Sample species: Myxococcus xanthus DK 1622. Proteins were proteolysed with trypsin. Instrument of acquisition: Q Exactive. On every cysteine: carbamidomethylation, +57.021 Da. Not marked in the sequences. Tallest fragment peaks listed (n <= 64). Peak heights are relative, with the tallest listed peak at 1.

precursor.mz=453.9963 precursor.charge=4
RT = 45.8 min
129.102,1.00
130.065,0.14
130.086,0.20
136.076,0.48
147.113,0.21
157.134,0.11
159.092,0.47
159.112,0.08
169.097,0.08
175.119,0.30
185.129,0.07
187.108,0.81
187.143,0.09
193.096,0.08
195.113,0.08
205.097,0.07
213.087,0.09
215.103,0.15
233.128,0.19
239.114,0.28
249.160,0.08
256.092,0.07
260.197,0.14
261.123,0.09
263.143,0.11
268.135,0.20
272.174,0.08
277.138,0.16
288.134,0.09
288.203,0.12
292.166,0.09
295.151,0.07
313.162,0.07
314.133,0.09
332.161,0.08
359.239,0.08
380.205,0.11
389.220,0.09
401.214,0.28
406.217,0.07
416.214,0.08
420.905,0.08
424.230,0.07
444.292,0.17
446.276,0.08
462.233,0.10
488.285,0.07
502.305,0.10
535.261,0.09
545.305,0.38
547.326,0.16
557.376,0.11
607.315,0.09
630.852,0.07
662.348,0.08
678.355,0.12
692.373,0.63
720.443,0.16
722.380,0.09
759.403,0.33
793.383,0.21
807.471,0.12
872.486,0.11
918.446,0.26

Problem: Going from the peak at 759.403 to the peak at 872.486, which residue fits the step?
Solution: The gap comes to 113.083. The residue that fits is leucine or isoleucine (L/I), residue mass 113.084.

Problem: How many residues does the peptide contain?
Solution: The peptide is 15 residues long.

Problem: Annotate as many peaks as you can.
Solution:
* 147.113 = y1 +K
* 260.197 = y2 +L
* 446.276 = y3 +W
* 547.326 = y4 +T
* 662.348 = y5 +D
* 759.403 = y6 +P
* 380.205 = y6^2
* 872.486 = y7 +L
* 630.852 = y10^2 +PYK
* 420.905 = y10^3
* 239.114 = b2 +HT
* 424.230 = b4 +GK
* 277.138 = b5^2 +E
* 129.102 = y1-18
* 130.086 = y1-17
* 406.217 = b4-18
* 535.261 = b5-18
* 314.133 = int PDT
* 389.220 = int PYK
* 416.214 = int TGKE
* 502.305 = int PYKL
* 136.076 = Imm-Y
* 159.092 = Imm-W

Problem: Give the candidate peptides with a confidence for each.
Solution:
1) HTGKEPYKLPDTWLK | 0.99
Likely also present: DVFGEAIR/2 at m/z 453.74, with y1 175.119, b2 215.103, y2 288.203, y3 359.239, y4 488.285, y5 545.305, y6 692.373